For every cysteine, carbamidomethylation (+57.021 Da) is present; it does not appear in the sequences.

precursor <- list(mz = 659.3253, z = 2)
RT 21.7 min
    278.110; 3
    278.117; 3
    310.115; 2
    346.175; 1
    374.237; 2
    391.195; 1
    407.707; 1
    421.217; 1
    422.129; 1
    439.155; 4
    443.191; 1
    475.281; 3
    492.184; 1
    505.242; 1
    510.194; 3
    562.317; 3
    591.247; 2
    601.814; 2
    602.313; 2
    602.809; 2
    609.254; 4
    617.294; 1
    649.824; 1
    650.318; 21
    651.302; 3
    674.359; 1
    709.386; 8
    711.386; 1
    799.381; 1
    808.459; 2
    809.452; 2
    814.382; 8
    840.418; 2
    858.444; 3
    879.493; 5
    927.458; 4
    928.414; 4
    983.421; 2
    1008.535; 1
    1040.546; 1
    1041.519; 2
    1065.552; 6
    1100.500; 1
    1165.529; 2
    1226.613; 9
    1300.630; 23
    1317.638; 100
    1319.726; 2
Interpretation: N(+0.98)HGEAVFSTGVAK [confident, 99%]
Intensity explained: 67%
Backbone bonds with an ion: 10 of 12
Source protein: TonB-dependent receptor (CCNA_03249, A0A0H3CBW4)
Location: 47-59
Organism: Caulobacter vibrioides
Identified fragments:
- 310.12: b3
- 374.24: y4
- 422.13: b4-NH3
- 439.16: b4
- 475.28: y5
- 492.18: b5-H2O
- 510.19: b5
- 562.32: y6
- 591.25: b6-H2O
- 601.81: y12++
- 602.31: y12++ M+1
- 609.25: b6
- 650.32: parent-H2O++
- 709.39: y7
- 808.46: y8
- 879.49: y9
- 983.42: b10-H2O
- 1008.54: y10
- 1065.55: y11
- 1100.50: b11
- 1317.64: parent

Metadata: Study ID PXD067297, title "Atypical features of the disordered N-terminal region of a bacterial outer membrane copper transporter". Sample organism: Caulobacter vibrioides NA1000. Conditions of this sample: strain: NA1000; medium: PYE. The protein sample was treated with trypsin for digestion. Instrument for these spectra: timsTOF Pro.